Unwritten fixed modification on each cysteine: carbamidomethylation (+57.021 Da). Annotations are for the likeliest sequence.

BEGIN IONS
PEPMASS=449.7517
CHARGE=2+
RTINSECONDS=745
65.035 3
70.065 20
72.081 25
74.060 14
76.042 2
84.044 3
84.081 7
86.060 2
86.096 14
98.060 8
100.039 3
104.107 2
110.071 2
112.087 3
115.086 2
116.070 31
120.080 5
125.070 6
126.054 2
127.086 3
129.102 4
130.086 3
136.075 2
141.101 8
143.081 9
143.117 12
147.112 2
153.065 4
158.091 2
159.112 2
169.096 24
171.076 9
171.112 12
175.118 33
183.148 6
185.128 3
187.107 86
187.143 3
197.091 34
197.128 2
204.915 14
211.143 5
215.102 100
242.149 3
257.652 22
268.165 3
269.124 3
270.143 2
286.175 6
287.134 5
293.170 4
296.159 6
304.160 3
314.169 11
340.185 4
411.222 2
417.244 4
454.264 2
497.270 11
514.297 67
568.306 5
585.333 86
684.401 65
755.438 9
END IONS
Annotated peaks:
70.065  imm. P
72.081  imm. V
74.060  imm. T
84.044  imm. E-H2O
86.096  imm. L/I
112.087  imm. R-NH3
116.070  a1
141.101  int AP-CO
143.117  int AV-CO
158.091  y1-NH3
169.096  int AP
171.112  int AV
175.118  y1
183.148  int PI-CO
187.107  a2
197.091  b2-H2O
211.143  int PI
215.102  b2
242.149  int AVA
257.652  y4++
268.165  int VAP
286.175  a3
287.134  y2-NH3
293.170  y5++
296.159  b3-H2O
304.160  y2
314.169  b3
340.185  int PIE
411.222  int APIE
417.244  y3
497.270  y4-NH3
514.297  y4
568.306  y5-NH3
585.333  y5
684.401  y6
755.438  y7
Best hit: [Acetyl]-TAVAPIER (0.85); alternatively something else (0.15)
PTMs: acetylation on the N-terminus | Chemical formula: C39H67N11O13 | Theoretical neutral mass: 897.4920 Da | Explained intensity: 87% | Bond coverage: 7 of 7 | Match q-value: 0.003 | Precursor neutral mass: 897.489 Da

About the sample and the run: Organism of origin: Mus musculus. Sample details: genotype: wild type; treatment: anti-DBT antibody pull-down. The protease here was trypsin. Recorded with HCD fragmentation (instrument: Q Exactive).